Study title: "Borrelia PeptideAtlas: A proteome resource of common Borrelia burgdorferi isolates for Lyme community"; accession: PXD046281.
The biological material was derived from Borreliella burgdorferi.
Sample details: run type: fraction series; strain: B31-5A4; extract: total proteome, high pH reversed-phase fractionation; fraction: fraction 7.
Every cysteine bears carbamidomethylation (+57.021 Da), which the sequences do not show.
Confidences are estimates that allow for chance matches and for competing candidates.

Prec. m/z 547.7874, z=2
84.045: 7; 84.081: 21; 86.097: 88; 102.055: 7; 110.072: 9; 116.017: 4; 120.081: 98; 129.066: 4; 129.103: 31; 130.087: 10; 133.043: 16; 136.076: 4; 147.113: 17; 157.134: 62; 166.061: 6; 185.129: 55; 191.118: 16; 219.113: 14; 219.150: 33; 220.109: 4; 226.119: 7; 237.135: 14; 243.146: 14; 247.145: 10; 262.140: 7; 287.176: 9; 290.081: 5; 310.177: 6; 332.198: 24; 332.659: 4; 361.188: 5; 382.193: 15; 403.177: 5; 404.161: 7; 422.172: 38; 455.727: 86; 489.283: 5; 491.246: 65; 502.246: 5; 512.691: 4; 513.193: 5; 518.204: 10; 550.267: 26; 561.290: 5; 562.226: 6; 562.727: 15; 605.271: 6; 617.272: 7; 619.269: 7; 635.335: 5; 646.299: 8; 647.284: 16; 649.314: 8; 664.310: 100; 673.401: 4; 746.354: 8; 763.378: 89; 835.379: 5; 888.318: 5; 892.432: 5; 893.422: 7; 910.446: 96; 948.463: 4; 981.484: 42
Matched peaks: {"147.113": "y1", "262.140": "y2", "422.172": "y3", "550.267": "y4", "664.310": "y5", "332.659": "y5^2+", "763.378": "y6", "382.193": "y6^2+", "910.446": "y7", "455.727": "y7^2+", "981.484": "y8", "491.246": "y8^2+", "185.129": "b2", "332.198": "b3", "673.401": "b6", "948.463": "b8", "129.103": "y1-H2O", "130.087": "y1-NH3", "404.161": "y3-H2O", "646.299": "y5-H2O", "647.284": "y5-NH3", "746.354": "y6-NH3", "892.432": "y7-H2O", "893.422": "y7-NH3", "157.134": "a2", "191.118": "internal-AF-CO", "219.113": "internal-AF", "219.150": "internal-FV-CO", "243.146": "internal-NK", "247.145": "internal-FV", "361.188": "internal-FVN", "403.177": "internal-NKC", "489.283": "internal-FVNK", "502.246": "internal-VNKC", "518.204": "internal-NKCD", "84.081": "imm. K-NH3", "86.097": "imm. L/I", "120.081": "imm. F", "133.043": "imm. C(cam)"}
Candidate: LAFVNKCDK - near certain, 99%
Backbone bonds with an ion: 8 of 8
Neutral mass: 1093.560 Da